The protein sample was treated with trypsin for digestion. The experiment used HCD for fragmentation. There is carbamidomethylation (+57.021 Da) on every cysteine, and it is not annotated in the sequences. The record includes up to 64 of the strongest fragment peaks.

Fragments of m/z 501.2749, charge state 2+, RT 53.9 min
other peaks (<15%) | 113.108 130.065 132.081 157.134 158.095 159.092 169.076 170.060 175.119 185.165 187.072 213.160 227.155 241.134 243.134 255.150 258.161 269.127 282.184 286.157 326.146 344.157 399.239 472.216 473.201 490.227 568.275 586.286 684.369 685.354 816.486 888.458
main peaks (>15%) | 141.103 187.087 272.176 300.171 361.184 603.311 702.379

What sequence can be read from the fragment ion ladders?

The precursor ion (m/z 501.2749, charge 2+) has a neutral mass of 1000.535 Da.

y-ion ladder, read starting at the C-terminus, from H2O plus a proton (19.018):
y1 175.119: +156.101 = R
y 361.184: +186.065 = a gap that could be W, or A + D, or E + G
y 490.227: +129.043 = E
y 603.311: +113.084 = L/I
y 702.379: +99.068 = V
y 888.458: +186.079 = W
Delta mass, final y ion to intact peptide (MH+): 113.08 = L/I

b ladder as read from the N-terminus, with a proton (1.007) as the base:
b2 300.171: +299.164 = a gap that could be L/I + W
b3 399.239: +99.068 = V

Reading, N- to C-terminus: LWVLE[186.065 Da]R (unresolved stretches are given as masses). Any L could be I.

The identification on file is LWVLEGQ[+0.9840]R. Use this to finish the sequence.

- GQ[+0.9840]: calculated 186.064, observed 186.065
Its calculated mass is 1000.534 Da, and the precursor gives 1000.535.

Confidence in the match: 0.99
Ion assignments: y1-17 at 158.095, immonium W at 159.092, y1 at 175.119, internal VL-28 at 185.165, internal EG at 187.072, internal VL at 213.160, internal LE at 243.134, internal WV-28 at 258.161, a2 at 272.176, internal WV at 286.157, b2 at 300.171, y3-17 at 344.157, y3 at 361.184, b3 at 399.239, y4-18 at 472.216, y4-17 at 473.201, y4 at 490.227, y5-17 at 586.286, y5 at 603.311, y6-18 at 684.369, y6-17 at 685.354, y6 at 702.379, y7 at 888.458